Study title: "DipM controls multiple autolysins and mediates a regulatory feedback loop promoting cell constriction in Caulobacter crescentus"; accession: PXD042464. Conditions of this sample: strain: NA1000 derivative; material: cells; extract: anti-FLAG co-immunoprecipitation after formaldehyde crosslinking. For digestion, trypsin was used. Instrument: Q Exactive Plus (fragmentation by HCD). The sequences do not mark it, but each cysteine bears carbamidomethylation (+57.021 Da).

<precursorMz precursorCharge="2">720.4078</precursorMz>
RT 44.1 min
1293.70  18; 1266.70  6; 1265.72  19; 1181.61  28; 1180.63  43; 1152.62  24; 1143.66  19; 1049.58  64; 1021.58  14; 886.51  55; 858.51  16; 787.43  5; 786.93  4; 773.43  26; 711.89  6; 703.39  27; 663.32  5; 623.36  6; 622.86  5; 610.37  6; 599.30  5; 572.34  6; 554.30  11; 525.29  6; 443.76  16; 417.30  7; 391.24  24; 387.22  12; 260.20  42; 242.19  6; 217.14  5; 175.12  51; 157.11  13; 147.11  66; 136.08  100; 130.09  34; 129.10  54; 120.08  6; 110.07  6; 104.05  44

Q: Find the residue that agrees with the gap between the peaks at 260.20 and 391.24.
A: The difference is 131.04, which corresponds to methionine (M), residue mass 131.04.

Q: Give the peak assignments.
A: 104.05 [Imm-M]; 129.10 [y1-H2O]; 130.09 [y1-NH3]; 136.08 [Imm-Y]; 147.11 [y1]; 242.19 [y2-H2O]; 260.20 [y2]; 387.22 [b7²⁺]; 391.24 [y3]; 443.76 [b8²⁺]; 525.29 [b9²⁺]; 554.30 [y4]; 610.37 [b6]; 711.89 [precursor-NH3²⁺]; 773.43 [b7]; 886.51 [b8]; 1021.58 [a9]; 1049.58 [b9]; 1152.62 [a10]; 1180.63 [b10]; 1265.72 [a11]; 1293.70 [b11]

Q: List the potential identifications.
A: RPVTVGYIYMLK
Confidence in the match: confident

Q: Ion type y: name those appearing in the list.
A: y1, y2, y3 and y4.

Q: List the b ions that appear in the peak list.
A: b6, b7, b8, b9, b10 and b11.

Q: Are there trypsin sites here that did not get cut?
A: It has none.